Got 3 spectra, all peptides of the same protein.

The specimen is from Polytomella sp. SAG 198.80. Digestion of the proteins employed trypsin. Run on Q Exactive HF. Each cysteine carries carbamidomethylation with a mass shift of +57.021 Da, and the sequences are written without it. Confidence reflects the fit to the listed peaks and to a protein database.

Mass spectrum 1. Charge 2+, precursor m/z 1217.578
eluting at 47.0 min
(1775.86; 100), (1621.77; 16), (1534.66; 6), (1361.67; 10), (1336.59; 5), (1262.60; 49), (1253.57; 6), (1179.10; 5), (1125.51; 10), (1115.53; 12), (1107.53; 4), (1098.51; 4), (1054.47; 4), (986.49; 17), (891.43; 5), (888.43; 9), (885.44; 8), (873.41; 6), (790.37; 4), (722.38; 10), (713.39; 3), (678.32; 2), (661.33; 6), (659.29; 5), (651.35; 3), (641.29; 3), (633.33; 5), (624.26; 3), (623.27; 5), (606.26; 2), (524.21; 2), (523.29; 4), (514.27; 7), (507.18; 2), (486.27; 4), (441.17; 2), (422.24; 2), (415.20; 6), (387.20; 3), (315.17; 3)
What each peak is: y3 at 422.24; y4 at 523.29; y5 at 651.35; y6 at 722.38; y7 at 885.44; y8 at 986.49; y9 at 1115.53; y10 at 1262.60; y11 at 1361.67; y13 at 1621.77; y15 at 1775.86; y15++ at 888.43; b3 at 315.17; b7 at 659.29; y5-H2O at 633.33; y9-NH3 at 1098.51; b7-H2O at 641.29; int(PGPY) at 415.20; int(PGPYV) at 514.27; int(PGPYVF) at 661.33
Top candidate: TVNADGTPGPYVFETYAQTFQK (0.99)

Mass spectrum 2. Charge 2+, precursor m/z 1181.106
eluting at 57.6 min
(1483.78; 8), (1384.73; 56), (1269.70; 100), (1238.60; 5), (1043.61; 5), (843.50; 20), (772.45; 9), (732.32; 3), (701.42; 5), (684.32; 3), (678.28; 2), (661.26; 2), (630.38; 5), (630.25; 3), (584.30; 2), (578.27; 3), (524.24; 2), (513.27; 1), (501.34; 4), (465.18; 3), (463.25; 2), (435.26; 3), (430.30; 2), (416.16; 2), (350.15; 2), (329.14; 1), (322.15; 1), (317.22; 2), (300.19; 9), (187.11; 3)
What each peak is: y3 at 317.22; y4 at 430.30; y5 at 501.34; y6 at 630.38; y7 at 701.42; y8 at 772.45; y9 at 843.50; y11 at 1043.61; y13 at 1269.70; y14 at 1384.73; y15 at 1483.78; b2 at 187.11; b3 at 300.19; b4 at 463.25; a4 at 435.26; int(YW-CO) at 322.15; int(DNV) at 329.14; int(YW) at 350.15; int(WDN) at 416.16; int(YWD) at 465.18
Top candidate: SVIYWDNVDPESIAAAEALGIK (0.99)

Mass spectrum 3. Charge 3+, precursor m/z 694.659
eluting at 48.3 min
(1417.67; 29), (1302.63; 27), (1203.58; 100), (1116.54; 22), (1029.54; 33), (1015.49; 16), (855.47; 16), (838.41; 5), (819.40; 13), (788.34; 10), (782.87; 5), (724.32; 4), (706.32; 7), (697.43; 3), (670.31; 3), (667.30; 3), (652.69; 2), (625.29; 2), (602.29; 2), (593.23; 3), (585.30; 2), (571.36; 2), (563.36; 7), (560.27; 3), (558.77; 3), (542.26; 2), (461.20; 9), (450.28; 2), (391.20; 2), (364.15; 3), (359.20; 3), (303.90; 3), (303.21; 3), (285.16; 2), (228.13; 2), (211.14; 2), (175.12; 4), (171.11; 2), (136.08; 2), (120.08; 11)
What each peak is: y1 at 175.12; y2 at 303.21; y3 at 450.28; y4 at 563.36; y6 at 855.47; y7 at 1015.49; y8 at 1116.54; y8++ at 558.77; y9 at 1203.58; y9++ at 602.29; y10 at 1302.63; y11 at 1417.67; y12++ at 782.87; int(TFD) at 364.15; int(PTFD) at 461.20; int(PTFDV) at 560.27; F immonium at 120.08; Y immonium at 136.08
Top candidate: DGFPTFDVSTCYELFKR (0.99)

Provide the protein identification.
Long-chain-fatty-acid--CoA ligase (PPAR00522_LOCUS1212, A0A7S0UJY6, Polytomella parva).

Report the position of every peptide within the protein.
DGFPTFDVSTCYELFKR (37-53), TVNADGTPGPYVFETYAQTFQK (68-89), SVIYWDNVDPESIAAAEALGIK (178-199).

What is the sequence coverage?
Sequence coverage is 9% (61 of 667 residues).